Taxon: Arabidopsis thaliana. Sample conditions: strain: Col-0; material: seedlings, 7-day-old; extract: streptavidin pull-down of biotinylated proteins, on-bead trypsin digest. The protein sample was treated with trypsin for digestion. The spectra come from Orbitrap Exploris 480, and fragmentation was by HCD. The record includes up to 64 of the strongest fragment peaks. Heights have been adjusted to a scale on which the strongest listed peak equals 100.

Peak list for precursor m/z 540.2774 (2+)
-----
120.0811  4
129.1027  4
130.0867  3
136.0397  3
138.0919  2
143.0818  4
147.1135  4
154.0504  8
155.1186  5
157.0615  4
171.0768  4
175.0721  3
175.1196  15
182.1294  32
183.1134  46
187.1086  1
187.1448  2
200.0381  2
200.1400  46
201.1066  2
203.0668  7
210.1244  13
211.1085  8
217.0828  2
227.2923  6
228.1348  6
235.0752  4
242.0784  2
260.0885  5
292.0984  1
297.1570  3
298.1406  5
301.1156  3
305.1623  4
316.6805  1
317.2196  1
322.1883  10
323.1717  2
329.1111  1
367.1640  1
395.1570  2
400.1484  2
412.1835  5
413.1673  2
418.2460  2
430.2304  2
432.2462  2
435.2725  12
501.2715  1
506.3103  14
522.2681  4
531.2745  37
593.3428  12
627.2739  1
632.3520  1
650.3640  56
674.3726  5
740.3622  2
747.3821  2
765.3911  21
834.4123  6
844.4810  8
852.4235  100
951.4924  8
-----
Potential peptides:
1. QVSDGSALFR, confident
Formula: C46H74N14O16
Intensity explained: 71%
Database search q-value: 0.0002
Cleavage: one end was not made by the enzyme
Stretches of unproven order: none
Identified fragments:
120.0811: imm F
175.0721: internal SD-CO
175.1196: y1+
187.1086: internal VS
200.1400: a2+
203.0668: internal SD
210.1244: b2-H2O+
211.1085: b2-NH3+
228.1348: b2+
242.0784: internal SDG-H2O
260.0885: internal SDG
297.1570: b3-H2O+
298.1406: b3-NH3+
305.1623: y2-NH3+
316.6805: y6-H2O++
322.1883: y2+
412.1835: b4-H2O+
413.1673: b4-NH3+
418.2460: y3-NH3+
435.2725: y3+
506.3103: y4+
531.2745: parent-H2O++
593.3428: y5+
627.2739: b7-H2O+
632.3520: y6-H2O+
650.3640: y6+
740.3622: b8-H2O+
747.3821: y7-H2O+
765.3911: y7+
834.4123: y8-H2O+
852.4235: y8+
951.4924: y9+